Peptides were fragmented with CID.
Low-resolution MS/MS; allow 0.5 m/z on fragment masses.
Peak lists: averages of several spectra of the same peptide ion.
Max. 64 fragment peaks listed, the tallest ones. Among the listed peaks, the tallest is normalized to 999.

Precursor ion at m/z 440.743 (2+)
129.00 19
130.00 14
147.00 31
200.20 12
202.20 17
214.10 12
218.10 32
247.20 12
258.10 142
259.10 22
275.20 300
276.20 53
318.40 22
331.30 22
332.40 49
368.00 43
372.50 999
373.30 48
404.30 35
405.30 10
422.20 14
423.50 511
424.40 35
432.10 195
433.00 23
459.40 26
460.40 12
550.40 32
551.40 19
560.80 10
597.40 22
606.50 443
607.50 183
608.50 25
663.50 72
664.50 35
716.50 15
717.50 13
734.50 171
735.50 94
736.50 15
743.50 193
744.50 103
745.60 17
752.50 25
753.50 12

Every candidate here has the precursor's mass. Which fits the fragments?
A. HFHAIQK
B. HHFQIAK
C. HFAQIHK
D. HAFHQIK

Select B (HHFQIAK). Per candidate, the matched b and y ions number 10 for A, 14 for B, 6 for C and 6 for D.

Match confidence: 99%
Marked peaks: y(6)++ (372.50), y(5)+ (606.50), b(2)+ (275.20), parent-H2O++ (432.10), y(6)+ (743.50), y(5)+ M+1 (607.50), b(6)+ (734.50), y(6)+ M+1 (744.50), b(6)+ M+1 (735.50), b(5)+ (663.50), b(5)+ M+1 (664.50), b(3)-H2O+ (404.30), b(4)+ (550.40), y(2)+ (218.10), y(4)+ (459.40), y(3)+ (331.30), b(3)-H2O+ M+1 (405.30)